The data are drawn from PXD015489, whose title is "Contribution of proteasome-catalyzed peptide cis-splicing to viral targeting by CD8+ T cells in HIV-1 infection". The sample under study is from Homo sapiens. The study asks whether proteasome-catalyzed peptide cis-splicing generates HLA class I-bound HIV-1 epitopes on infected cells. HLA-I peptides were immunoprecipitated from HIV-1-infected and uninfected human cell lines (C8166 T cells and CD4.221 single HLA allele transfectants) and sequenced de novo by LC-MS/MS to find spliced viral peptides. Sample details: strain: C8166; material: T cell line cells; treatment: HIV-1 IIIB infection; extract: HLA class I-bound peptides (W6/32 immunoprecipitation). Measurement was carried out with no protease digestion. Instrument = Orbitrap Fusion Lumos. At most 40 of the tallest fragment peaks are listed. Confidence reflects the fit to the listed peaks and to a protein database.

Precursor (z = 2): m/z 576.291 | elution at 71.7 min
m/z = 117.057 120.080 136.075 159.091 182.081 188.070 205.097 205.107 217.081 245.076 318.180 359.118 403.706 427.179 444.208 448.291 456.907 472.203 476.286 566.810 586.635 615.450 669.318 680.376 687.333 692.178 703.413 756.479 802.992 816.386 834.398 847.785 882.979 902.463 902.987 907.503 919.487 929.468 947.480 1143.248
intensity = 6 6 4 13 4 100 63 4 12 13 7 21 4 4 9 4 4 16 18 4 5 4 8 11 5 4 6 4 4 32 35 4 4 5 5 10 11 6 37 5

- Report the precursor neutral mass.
  First m/z − 1.00728, then × 2: 1150.567 Da.

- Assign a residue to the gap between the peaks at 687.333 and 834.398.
  Gap of 147.065 observed, consistent with residue mass 147.068 for phenylalanine (F).

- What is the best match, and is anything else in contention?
  DENIKSFIW
Confidence: 0.99
Competing matches: none in contention

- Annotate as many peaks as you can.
  205.097 = y1, 318.180 = y2, 680.376 = y5, 907.503 = y7, 245.076 = b2, 359.118 = b3, 472.203 = b4, 687.333 = b6, 834.398 = b7, 947.480 = b8, 669.318 = b6-18, 816.386 = b7-18, 929.468 = b8-18, 217.081 = a2, 444.208 = a4, 919.487 = a8, 476.286 = int(IKSF), 120.080 = Imm-F, 159.091 = Imm-W